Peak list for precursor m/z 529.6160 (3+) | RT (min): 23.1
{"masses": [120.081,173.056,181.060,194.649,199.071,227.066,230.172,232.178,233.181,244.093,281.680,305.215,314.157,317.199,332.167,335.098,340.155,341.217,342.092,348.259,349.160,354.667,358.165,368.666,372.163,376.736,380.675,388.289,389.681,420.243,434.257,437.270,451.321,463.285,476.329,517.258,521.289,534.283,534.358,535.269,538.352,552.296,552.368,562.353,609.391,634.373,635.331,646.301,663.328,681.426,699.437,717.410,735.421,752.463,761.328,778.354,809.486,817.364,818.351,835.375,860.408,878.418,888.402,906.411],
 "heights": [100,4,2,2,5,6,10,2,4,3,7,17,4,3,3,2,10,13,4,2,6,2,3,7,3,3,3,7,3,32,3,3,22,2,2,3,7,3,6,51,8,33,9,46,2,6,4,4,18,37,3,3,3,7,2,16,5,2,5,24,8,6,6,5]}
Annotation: 120.081 imm(F) | 173.056 int. DG | 244.093 int. DQ | 305.215 whole tag | 341.217 y3^2+ | 376.736 y4^2+ | 420.243 b1 | 451.321 y1 | 517.258 b2-18 | 534.358 y2 | 535.269 b2 | 635.331 a3 | 646.301 b3-17 | 663.328 b3 | 681.426 y3 | 752.463 y4 | 761.328 b4-17 | 778.354 b4 | 809.486 y5 | 817.364 b5-18 | 818.351 b5-17 | 835.375 b5 | 878.418 a6 | 888.402 b6-18 | 906.411 b6
ID: (tmtpro)-DDQDGAFT(-h2o)K(tmtpro) [more likely than not, 75%]; something unlisted [less likely, 25%]
Neutral mass: 1585.826 Da

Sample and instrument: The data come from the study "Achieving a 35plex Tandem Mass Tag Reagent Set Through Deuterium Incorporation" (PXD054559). The sample originates from Homo sapiens. Experimental condition: material: cells. enzyme=trypsin. How were the ions fragmented? By HCD.